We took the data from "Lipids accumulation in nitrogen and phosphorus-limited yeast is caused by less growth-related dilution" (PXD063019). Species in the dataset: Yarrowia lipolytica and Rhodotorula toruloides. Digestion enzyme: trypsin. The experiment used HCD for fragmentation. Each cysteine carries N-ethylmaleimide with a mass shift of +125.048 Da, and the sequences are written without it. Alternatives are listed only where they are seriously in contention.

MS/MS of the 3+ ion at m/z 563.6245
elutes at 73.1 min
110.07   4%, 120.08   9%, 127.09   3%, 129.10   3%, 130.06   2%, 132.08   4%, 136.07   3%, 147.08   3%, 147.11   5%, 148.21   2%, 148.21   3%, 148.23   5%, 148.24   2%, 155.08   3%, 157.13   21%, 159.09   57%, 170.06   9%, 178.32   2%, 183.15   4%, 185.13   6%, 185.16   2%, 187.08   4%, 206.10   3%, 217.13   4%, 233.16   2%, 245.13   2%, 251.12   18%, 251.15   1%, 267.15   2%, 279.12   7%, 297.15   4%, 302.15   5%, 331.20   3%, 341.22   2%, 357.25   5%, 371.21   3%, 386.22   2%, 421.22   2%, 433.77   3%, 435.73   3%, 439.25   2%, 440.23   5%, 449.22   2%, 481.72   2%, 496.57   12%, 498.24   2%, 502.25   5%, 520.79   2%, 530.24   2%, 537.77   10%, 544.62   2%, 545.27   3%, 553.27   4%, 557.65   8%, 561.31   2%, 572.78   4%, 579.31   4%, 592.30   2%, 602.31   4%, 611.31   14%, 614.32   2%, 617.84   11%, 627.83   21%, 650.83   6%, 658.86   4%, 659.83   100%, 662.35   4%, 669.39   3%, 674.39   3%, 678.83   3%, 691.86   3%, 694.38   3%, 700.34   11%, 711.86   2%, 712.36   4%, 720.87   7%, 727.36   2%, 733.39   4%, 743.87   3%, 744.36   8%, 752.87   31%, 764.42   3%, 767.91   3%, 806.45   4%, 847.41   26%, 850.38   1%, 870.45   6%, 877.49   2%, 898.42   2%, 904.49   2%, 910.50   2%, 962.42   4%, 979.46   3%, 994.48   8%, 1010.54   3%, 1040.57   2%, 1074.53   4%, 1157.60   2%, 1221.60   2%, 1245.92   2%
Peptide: ALWPFGFHATGM(+15.99)PIK
Match confidence: very strong
PTMs: oxidation on M12; Precursor mass error: -1.7 ppm; Cleavages seen: 10 of 14; Precursor neutral mass: 1687.852 Da
Fragment assignments:
* 147.11 = y1
* 357.25 = y3
* 561.31 = y5
* 662.35 = y6
* 733.39 = y7
* 870.45 = y8
* 435.73 = y8^2
* 1074.53 = y10
* 537.77 = y10^2
* 1221.60 = y11
* 611.31 = y11^2
* 659.83 = y12^2
* 440.23 = y12^3
* 752.87 = y13^2
* 502.25 = y13^3
* 185.13 = b2
* 371.21 = b3
* 129.10 = y1-H2O
* 669.39 = y7-CH4SO
* 806.45 = y8-CH4SO
* 1010.54 = y10-CH4SO
* 1157.60 = y11-CH4SO
* 579.31 = y11-CH4SO^2
* 627.83 = y12-CH4SO^2
* 650.83 = y12-H2O^2
* 720.87 = y13-CH4SO^2
* 743.87 = y13-H2O^2
* 744.36 = y13-NH3^2
* 157.13 = a2
* 217.13 = internal-PF-CO
* 245.13 = internal-PF
* 302.15 = internal-PFG
* 449.22 = internal-PFGF
* 110.07 = Imm-H
* 120.08 = Imm-F
* 159.09 = Imm-W